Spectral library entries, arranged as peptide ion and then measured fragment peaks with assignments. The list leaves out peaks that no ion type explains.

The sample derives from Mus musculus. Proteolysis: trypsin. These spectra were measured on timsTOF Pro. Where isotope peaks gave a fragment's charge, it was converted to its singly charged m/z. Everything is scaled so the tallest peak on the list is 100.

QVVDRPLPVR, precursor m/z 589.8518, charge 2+
354.2071|59 = y3-17 / 360.7334|12 = y6-17^2 / 371.2342|31 = y3 / 426.7516|14 = y7^2 / 580.3177|14 = b5-18 /
581.3019|18 = b5-17 / 581.3726|87 = y5 / 598.3298|28 = b5 / 720.4497|37 = y6-17 / 737.4691|63 = y6 /
791.4396|23 = b7-17 / 808.4604|11 = b7 / 835.4762|62 = y7-17 / 905.5075|11 = b8 / 934.5471|100 = y8-17 /
1004.5919|23 = b9
Probability: 99%